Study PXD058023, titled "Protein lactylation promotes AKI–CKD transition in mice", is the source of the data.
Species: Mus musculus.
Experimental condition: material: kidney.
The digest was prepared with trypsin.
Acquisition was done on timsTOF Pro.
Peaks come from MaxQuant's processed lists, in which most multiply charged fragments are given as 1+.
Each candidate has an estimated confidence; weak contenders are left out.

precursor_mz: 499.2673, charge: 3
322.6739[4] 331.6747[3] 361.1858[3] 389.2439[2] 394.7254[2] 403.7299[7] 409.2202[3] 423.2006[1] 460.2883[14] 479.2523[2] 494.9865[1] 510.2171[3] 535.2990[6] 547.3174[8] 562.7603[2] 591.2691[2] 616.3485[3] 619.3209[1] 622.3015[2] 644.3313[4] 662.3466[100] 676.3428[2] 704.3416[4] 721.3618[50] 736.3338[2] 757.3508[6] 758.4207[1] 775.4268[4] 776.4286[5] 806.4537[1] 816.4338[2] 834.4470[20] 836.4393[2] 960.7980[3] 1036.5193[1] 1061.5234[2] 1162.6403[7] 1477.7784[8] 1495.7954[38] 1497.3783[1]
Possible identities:
1. LVHGQEGLDSAK(hib)R - strong, 90%
Theoretical neutral mass: 1494.7791 Da | Precursor error: +0.7 ppm | Cleavages seen: 6 of 12 | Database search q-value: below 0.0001 | Source protein: Tyrosine--tRNA ligase, mitochondrial (Yars2, Q8BYL4) | Taxon: Mus musculus
Peak annotations:
  389.2439 y2
  460.2883 y3
  547.3174 y4
  662.3466 y5
  331.6747 y5^2
  775.4268 y6
  535.2990 b5
  721.3618 b7
  361.1858 b7^2
  834.4470 b8
  1036.5193 b10
  644.3313 y5-H2O
  322.6739 y5-H2O^2
  704.3416 b7-NH3
  816.4338 b8-H2O
  409.2202 b8-NH3^2
  806.4537 a8
  1495.7954 precursor